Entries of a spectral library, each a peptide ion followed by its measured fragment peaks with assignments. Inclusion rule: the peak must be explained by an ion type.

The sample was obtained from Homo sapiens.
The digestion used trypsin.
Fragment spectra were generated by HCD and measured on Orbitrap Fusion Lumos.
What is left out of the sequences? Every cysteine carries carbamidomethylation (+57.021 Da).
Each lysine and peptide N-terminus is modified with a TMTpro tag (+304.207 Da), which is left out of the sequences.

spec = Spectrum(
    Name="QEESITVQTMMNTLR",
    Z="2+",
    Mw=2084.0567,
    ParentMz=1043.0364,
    mz=[175.119, 305.214, 433.273, 486.266, 503.293, 562.314, 634.335, 691.358, 765.369, 778.391, 863.483, 866.423, 873.465, 891.474, 992.523, 994.478, 1034.027, 1034.527, 1073.580, 1091.589, 1093.549, 1194.595, 1219.645, 1307.677, 1320.704, 1394.711, 1523.754, 1652.794],
    intensity=[611, 404, 942, 191, 223, 467, 168, 535, 169, 581, 212, 281, 179, 849, 376, 460, 316, 732, 366, 695, 342, 999, 231, 584, 342, 908, 961, 828],
    ann=["y(1)", "cleaved tag", "b(1)", "y(4)-17", "y(4)", "b(2)", "y(5)", "b(3)", "y(6)", "b(4)", "a(5)", "y(7)", "b(5)-18", "b(5)", "b(6)", "y(8)", "parent-18^2", "parent-17^2", "b(7)-18", "b(7)", "y(9)", "y(10)", "b(8)", "y(11)", "b(9)", "y(12)", "y(13)", "y(14)"]
)
Confidence: firm

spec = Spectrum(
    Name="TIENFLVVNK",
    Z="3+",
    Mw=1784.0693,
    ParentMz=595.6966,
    mz=[120.081, 226.082, 244.092, 305.214, 406.262, 451.320, 519.347, 548.337, 565.363, 647.405, 648.389, 664.432, 746.474, 762.432, 763.500, 876.584, 881.505, 909.500, 994.588, 1005.560, 1022.584, 1121.652],
    intensity=[620, 33, 34, 106, 91, 305, 180, 66, 554, 44, 214, 475, 25, 999, 201, 23, 112, 699, 25, 26, 219, 42],
    ann=["immonium F", "internal-EN-18", "internal-EN", "cleaved tag", "b(1)", "y(1)", "b(2)", "y(2)-17", "y(2)", "y(3)-17", "b(3)", "y(3)", "y(4)-17", "b(4)", "y(4)", "y(5)", "a(5)", "b(5)", "a(6)", "b(6)-17", "b(6)", "b(7)"]
)
Confidence: firm

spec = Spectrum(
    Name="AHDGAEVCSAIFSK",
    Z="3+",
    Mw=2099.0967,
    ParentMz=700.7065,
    mz=[120.081, 230.059, 248.070, 257.159, 260.107, 301.096, 305.215, 314.673, 319.107, 343.183, 369.697, 376.252, 378.702, 434.218, 443.224, 451.321, 483.752, 485.316, 492.758, 513.311, 538.353, 563.768, 564.264, 572.773, 607.284, 616.289, 628.338, 642.803, 643.304, 651.808, 652.310, 667.411, 685.359, 685.421, 728.401, 756.397, 798.506, 857.445, 869.542, 885.439, 956.510, 956.575, 984.508, 1116.605, 1284.596, 1302.608],
    intensity=[37, 16, 23, 19, 15, 60, 41, 63, 56, 248, 15, 56, 309, 29, 999, 210, 39, 14, 456, 70, 488, 15, 20, 189, 224, 103, 80, 185, 200, 48, 49, 20, 26, 637, 21, 83, 214, 25, 77, 183, 17, 83, 115, 63, 14, 22],
    ann=["immonium F", "internal-CS-18", "internal-CS", "b(2)^2", "internal-VC", "internal-CSA-18", "cleaved tag", "b(3)^2", "internal-CSA", "b(4)^2", "b(5)-18^2", "b(1)", "b(5)^2", "b(6)-18^2", "b(6)^2", "y(1)", "b(7)-18^2", "a(2)", "b(7)^2", "b(2)", "y(2)", "b(8)-18^2", "b(8)-18^2 iso1", "b(8)^2", "b(9)-18^2", "b(9)^2", "b(3)", "b(10)-18^2", "b(10)-18^2 iso1", "b(10)^2", "b(10)^2 iso1", "y(3)-18", "b(4)", "y(3)", "a(5)", "b(5)", "y(4)", "a(6)", "y(5)", "b(6)", "a(7)", "y(6)", "b(7)", "y(7)", "b(10)-18", "b(10)"]
)
Confidence: firm

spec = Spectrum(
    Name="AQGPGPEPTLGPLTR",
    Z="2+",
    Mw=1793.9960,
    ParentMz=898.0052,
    mz=[158.092, 175.119, 227.102, 259.140, 276.166, 305.214, 348.257, 376.252, 381.177, 469.277, 476.315, 486.303, 504.310, 526.298, 543.325, 561.332, 617.843, 646.352, 656.409, 658.386, 701.379, 715.406, 757.456, 837.485, 854.509, 889.001, 889.495, 913.506, 941.501, 1080.604, 1121.597, 1137.625, 1139.601, 1217.654, 1234.678, 1252.687, 1273.690, 1274.673, 1291.699, 1309.706, 1401.745, 1402.732, 1419.759],
    intensity=[26, 221, 30, 41, 33, 146, 211, 666, 36, 56, 113, 86, 623, 94, 239, 457, 66, 44, 82, 28, 35, 161, 34, 61, 999, 99, 239, 74, 470, 257, 34, 151, 69, 44, 680, 119, 53, 70, 837, 90, 69, 226, 449],
    ann=["y(1)-17", "y(1)", "internal-PE", "y(2)-17", "y(2)", "cleaved tag", "a(1)", "b(1)", "internal-PGPE", "y(4)-17", "a(2)", "y(4)", "b(2)", "y(5)-17", "y(5)", "b(3)", "y(12)^2", "y(13)^2", "y(6)", "b(4)", "y(14)-18^2", "b(5)", "y(7)", "y(8)-17", "y(8)", "parent-18^2", "parent-17^2", "a(7)", "b(7)", "y(10)", "b(9)-18", "y(11)", "b(9)", "y(12)-17", "y(12)", "b(10)", "y(13)-18", "y(13)-17", "y(13)", "b(11)", "y(14)-18", "y(14)-17", "y(14)"]
)
Confidence: firm